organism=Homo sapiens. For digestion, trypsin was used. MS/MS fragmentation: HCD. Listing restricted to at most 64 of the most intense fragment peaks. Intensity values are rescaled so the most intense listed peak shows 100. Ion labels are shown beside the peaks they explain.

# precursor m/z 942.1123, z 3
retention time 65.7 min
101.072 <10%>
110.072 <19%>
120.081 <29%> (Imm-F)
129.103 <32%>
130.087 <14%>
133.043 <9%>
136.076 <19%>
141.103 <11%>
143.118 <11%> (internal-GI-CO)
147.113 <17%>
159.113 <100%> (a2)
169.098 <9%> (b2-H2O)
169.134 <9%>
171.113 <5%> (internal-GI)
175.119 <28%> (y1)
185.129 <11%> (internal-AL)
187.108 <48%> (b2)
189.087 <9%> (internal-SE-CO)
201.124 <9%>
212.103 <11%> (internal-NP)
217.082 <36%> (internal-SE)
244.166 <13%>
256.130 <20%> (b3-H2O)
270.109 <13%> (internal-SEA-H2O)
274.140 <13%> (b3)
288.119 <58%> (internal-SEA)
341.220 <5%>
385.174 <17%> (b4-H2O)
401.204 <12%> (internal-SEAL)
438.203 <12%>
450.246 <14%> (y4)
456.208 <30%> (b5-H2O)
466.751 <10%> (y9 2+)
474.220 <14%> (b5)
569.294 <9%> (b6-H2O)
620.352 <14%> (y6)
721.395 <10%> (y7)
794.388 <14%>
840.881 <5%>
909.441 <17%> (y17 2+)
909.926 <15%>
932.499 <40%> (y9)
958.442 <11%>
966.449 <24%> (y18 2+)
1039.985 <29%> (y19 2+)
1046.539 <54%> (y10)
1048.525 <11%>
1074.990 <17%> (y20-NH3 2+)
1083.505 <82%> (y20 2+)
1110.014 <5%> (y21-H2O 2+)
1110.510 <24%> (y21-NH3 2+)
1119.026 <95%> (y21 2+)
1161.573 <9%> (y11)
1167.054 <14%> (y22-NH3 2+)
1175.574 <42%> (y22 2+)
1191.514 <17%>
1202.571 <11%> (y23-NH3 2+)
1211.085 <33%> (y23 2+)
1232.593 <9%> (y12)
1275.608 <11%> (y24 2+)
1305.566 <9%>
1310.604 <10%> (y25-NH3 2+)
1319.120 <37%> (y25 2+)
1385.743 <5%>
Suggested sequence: SVSEALASFNGNREEADNPNTGIGAFR via the M+1 peak
ID confidence: probable
PTMs: none
Formula: C118H183N37O44
Calculated monoisotopic mass: 2822.3220 Da
Protein: LIX1-like protein (LIX1L, Q8IVB5)
Position in protein: 190-216
Order not shown by the fragments: S1-V2, G11-E15, P19-N20, G22-I23, G24-F26